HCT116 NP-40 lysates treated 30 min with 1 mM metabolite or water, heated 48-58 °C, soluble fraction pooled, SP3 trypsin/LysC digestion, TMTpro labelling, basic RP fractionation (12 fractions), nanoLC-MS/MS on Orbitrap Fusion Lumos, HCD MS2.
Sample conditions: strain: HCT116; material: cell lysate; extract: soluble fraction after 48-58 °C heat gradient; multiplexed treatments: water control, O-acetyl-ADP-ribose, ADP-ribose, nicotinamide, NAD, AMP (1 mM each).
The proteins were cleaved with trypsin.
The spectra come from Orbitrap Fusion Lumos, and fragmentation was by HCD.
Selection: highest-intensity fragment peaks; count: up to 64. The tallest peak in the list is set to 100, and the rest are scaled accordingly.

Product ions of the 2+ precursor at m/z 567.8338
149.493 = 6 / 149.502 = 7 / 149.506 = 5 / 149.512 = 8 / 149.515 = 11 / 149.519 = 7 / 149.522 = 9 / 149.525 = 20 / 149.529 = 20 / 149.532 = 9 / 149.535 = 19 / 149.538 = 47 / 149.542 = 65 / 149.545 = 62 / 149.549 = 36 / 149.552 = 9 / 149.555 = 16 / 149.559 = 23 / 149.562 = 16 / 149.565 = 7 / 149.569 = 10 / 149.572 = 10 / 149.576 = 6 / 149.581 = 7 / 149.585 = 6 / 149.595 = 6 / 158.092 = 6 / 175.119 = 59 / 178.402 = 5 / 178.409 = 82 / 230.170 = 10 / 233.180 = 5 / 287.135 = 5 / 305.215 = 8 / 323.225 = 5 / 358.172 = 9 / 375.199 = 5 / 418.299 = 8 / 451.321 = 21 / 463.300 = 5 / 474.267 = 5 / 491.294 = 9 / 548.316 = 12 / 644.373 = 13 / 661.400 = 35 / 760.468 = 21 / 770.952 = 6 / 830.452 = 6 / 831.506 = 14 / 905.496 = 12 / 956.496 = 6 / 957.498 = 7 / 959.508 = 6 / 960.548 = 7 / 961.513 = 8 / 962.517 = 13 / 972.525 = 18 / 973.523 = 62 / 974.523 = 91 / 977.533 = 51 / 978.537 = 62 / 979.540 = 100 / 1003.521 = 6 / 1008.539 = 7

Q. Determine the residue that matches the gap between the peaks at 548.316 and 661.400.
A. A difference of 113.084 is observed; it matches leucine or isoleucine (L/I), residue mass 113.084.

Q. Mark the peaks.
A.
| m/z | ion |
|---|---|
| 175.119 | y1 |
| 661.400 | b3 |
| 760.468 | b4 |
| 831.506 | b5 |
| 644.373 | y6 |
| 548.316 | b2 |
| 491.294 | b1 |
| 358.172 | y3-NH3 |
| 305.215 | tag ion |
| 960.548 | b6 |
| 158.092 | y1-NH3 |
| 287.135 | y2-NH3 |
| 463.300 | a1 |
| 375.199 | y3 |
| 474.267 | y4 |

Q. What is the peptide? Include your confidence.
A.
1. (+304.21)-WGLVAER [99%]

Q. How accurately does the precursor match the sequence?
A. The error is +1.1 ppm, given a calculated m/z of 567.8332.

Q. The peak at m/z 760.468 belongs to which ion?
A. The m/z 760.468 peak is b4, meaning the first 4 residues (WGLV), charge 1+.

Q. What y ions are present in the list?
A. y1, y3, y4 and y6.